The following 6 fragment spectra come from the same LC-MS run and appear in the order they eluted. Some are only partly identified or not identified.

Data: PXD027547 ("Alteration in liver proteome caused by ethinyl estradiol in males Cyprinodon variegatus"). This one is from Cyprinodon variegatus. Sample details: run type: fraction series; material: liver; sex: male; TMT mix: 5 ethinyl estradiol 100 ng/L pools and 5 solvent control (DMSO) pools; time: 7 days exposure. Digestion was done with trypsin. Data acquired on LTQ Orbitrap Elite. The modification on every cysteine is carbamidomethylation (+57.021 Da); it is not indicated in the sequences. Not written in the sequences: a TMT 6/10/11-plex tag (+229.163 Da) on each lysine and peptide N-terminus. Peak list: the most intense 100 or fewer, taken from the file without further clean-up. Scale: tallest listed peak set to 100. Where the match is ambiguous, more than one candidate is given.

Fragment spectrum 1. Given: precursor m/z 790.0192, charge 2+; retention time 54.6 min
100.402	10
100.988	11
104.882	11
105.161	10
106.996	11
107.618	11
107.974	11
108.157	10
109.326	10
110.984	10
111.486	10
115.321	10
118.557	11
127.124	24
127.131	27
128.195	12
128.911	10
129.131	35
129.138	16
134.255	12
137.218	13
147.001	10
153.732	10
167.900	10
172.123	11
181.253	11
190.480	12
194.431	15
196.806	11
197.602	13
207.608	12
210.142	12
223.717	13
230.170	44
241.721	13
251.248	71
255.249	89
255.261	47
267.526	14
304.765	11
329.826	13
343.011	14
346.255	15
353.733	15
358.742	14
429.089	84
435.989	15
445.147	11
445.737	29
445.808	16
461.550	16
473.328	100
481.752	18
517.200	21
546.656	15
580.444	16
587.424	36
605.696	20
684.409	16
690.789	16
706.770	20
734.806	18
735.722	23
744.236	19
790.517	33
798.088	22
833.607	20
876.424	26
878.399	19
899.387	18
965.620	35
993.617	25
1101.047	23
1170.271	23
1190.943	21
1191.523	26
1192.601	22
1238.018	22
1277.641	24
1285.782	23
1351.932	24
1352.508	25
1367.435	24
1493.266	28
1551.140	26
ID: KAPTHLPK
Probability correct: 85%
Competing matches: nothing close
Mass error: +0.8 ppm
Protein match: phosphoenolpyruvate carboxykinase (GTP) (A0A3Q2FEZ2)
Annotated peaks: y2 (473.328) | whole tag (230.170) | b1 (587.424) | tag reporter (129.131) | tag reporter (127.131) | b5 (993.617) | tag reporter (127.124) | tag reporter (129.138)

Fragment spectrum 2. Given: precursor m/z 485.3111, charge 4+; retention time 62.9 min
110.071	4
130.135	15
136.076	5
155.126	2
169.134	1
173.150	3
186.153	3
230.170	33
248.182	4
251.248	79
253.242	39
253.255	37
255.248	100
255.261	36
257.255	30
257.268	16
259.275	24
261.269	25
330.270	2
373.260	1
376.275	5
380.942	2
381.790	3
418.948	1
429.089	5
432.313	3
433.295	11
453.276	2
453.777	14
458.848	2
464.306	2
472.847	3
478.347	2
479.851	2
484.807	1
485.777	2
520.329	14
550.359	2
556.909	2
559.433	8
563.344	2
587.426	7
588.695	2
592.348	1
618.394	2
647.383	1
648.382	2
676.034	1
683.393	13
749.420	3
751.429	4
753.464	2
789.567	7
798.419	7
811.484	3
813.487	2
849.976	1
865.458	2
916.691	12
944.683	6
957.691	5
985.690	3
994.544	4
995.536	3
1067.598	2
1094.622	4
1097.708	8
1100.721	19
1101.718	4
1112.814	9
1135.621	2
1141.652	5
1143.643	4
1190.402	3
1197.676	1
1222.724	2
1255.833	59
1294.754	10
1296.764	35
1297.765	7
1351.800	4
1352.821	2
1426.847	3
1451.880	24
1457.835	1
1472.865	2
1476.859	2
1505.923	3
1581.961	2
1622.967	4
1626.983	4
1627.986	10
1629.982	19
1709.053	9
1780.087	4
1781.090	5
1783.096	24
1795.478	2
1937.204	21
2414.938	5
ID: KKPVDYSGK
Probability correct: 99%
Competing matches: nothing close
Mass error: +1.6 ppm
Protein match: Protein disulfide-isomerase (A0A3Q2FYL2)
Annotated peaks: b5 (1255.833) | whole tag (230.170) | tag reporter (130.135) | y3 (520.329) | y4 (683.393) | a2 (916.691) | y2 (433.295) | a1 (559.433) | b1 (587.426) | y5 (798.419) | b2 (944.683) | y1 (376.275) | Imm-Y (136.076) | y8 (1351.800) | y7 (994.544) | b7 (1505.923) | b2(2+) (472.847) | b4(3+) (380.942) | b7(2+) (753.464)

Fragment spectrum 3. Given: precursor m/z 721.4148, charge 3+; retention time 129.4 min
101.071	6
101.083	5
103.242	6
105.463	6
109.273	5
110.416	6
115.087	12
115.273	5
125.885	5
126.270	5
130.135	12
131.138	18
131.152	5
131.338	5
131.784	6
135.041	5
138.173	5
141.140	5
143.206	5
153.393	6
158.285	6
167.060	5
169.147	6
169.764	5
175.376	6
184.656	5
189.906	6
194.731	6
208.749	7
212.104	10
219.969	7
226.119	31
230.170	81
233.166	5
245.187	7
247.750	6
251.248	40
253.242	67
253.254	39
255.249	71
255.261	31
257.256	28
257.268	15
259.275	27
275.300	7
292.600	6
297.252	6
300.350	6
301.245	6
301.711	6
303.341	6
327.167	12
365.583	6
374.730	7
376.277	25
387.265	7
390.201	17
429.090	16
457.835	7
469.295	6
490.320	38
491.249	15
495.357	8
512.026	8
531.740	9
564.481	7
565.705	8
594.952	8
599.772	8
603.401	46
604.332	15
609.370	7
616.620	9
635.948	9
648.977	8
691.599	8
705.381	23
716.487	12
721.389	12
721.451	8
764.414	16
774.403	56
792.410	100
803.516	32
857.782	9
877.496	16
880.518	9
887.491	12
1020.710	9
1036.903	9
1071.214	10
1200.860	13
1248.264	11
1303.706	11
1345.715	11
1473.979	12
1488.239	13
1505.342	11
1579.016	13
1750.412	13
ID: CTLTSIPQTQSLLNK
Probability correct: 99%
Competing matches: nothing close
Mass error: +2.0 ppm
Annotated peaks: b5 (792.410) | whole tag (230.170) | b5-18 (774.403) | y3 (603.401) | y2 (490.320) | y5 (803.516) | y1 (376.277) | b4 (705.381) | tag reporter (131.138) | b1 (390.201) | a5 (764.414) | b3 (604.332) | b2 (491.249) | y4 (716.487) | tag reporter (130.135) | PQT internal (327.167) | b6-18 (887.491) | Imm-Q (101.071) | tag reporter (131.152)

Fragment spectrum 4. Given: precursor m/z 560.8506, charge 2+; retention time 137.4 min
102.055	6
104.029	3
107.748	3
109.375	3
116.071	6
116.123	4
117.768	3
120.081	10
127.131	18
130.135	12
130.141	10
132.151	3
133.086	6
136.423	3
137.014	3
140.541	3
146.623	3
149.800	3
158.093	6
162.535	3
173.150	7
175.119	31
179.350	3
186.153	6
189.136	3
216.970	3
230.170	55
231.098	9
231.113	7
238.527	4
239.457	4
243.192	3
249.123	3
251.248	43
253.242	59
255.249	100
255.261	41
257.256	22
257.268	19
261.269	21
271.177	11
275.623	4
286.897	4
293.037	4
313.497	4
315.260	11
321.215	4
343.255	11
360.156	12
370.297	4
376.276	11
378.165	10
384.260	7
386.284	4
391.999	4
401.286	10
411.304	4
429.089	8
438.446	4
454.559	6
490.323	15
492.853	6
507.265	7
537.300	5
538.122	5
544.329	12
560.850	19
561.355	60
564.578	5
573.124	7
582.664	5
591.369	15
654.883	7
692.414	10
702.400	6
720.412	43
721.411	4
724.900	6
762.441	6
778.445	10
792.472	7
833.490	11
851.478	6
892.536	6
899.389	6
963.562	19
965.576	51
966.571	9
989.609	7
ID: IFTELIR
Probability correct: 45%
Competing matches: LFTELLR, probability 45%
The I/L forms fit the peaks equally well.
Annotated peaks for the first candidate: whole tag (230.170) | b4 (720.412) | y1 (175.119) | prec(2+) (560.850) | tag reporter (127.131) | b2 (490.323) | b3 (591.369) | tag reporter (130.135) | FTE-18 internal (360.156) | b1 (343.255) | y2-17 (271.177) | b5 (833.490) | a1 (315.260) | a4 (692.414) | FTE internal (378.165) | y3 (401.286) | tag reporter (130.141) | Imm-F (120.081) | y6 (778.445) | y3-17 (384.260) | y1-17 (158.093) | b4-18 (702.400) | Imm-E (102.055) | b4 isotope (721.411)

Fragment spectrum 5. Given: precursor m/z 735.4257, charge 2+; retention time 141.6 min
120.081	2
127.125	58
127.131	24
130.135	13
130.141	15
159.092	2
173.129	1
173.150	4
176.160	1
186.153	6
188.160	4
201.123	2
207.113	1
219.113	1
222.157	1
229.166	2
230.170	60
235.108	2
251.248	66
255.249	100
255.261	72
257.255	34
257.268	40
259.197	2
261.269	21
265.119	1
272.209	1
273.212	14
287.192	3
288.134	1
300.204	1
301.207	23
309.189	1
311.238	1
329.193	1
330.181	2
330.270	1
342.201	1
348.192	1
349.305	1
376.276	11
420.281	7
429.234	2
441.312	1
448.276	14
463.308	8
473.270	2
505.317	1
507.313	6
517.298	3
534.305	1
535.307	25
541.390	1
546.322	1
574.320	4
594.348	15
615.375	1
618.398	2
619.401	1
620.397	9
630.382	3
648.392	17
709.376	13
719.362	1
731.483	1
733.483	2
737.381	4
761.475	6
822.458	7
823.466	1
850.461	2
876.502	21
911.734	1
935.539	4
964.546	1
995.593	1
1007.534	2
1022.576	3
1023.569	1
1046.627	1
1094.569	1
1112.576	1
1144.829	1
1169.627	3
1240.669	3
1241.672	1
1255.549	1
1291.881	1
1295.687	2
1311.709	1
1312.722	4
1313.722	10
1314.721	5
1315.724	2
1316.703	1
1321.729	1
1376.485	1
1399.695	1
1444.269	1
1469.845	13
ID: AFSLIDMSK
Probability correct: 99%
Competing matches: nothing close
Mass error: +0.2 ppm
Protein match: Formimidoyltransferase-cyclodeaminase (A0A3Q2GP33)
Annotated peaks: whole tag (230.170) | tag reporter (127.125) | b3 (535.307) | tag reporter (127.131) | b1 (301.207) | b6 (876.502) | b4 (648.392) | tag reporter (130.141) | y3 (594.348) | a1 (273.212) | b2 (448.276) | prec (1469.845) | y4 (709.376) | tag reporter (130.135) | y1 (376.276) | a4 (620.397) | y2 (463.308) | a2 (420.281) | y5 (822.458) | a3 (507.313) | b5 (761.475) | y6 (935.539) | b4-18 (630.382) | y7 (1022.576) | b3-18 (517.298) | FSL-18 internal (330.181) | a5 (733.483) | b7 (1007.534) | Imm-F (120.081) | SLID internal (429.234) | LID internal (342.201) | FSL internal (348.192) | b8 (1094.569) | y5 isotope (823.466)

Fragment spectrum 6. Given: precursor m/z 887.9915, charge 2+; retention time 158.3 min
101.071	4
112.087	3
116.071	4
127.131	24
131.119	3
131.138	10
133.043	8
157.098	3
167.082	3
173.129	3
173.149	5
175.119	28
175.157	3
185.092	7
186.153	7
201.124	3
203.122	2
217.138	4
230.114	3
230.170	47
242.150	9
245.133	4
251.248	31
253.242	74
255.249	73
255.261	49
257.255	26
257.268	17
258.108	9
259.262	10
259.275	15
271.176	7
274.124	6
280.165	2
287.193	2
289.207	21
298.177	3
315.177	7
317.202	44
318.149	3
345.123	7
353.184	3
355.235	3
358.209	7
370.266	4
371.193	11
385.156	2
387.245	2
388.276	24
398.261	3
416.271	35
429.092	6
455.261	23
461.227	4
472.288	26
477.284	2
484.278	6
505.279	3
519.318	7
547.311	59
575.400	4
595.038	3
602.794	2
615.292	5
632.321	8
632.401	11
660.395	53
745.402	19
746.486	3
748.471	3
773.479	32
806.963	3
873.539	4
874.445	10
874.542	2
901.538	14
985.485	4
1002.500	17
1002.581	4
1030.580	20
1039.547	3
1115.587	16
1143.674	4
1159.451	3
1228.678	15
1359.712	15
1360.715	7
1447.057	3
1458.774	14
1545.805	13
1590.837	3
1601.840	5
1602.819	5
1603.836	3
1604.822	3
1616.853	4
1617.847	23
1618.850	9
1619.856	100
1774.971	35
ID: SVMLLQELCPSLR
Probability correct: 99%
Competing matches: nothing close
Mass error: +0.0 ppm
Protein match: Terpene cyclase/mutase family member (A0A3Q2GRI9)
Annotated peaks: b3 (547.311) | b4 (660.395) | whole tag (230.170) | b1 (317.202) | prec (1774.971) | b2 (416.271) | b5 (773.479) | y1 (175.119) | y4 (472.288) | a2 (388.276) | tag reporter (127.131) | y4-17 (455.261) | a1 (289.207) | b7 (1030.580) | y6 (745.402) | y8 (1002.500) | y9 (1115.587) | y10 (1228.678) | y11 (1359.712) | b6 (901.538) | y12 (1458.774) | a4 (632.401) | LQE internal (371.193) | y7 (874.445) | tag reporter (131.138) | QE internal (258.108) | LQ internal (242.150) | Imm-C(cam) (133.043) | y5 (632.321) | y11 isotope (1360.715) | y3-17 (358.209) | a3 (519.318) | PS internal (185.092) | CPS internal (345.123) | y2-17 (271.176) | LC internal (274.124) | LLQE internal (484.278) | y5-17 (615.292) | a6 (873.539) | ML internal (245.133) | Imm-Q (101.071) | y8-17 (985.485) | b8 (1143.674) | ML-28 internal (217.138) | a7 (1002.581) | SL-28 internal (173.129) | LLQ internal (355.235) | PS-18 internal (167.082) | b2-18 (398.261) | PSL internal (298.177) | QE-28 internal (230.114) | PS-28 internal (157.098) | Imm-R-17 (112.087) | LQE-18 internal (353.184) | SL internal (201.124) | PSL-18 internal (280.165) | a6 isotope (874.542)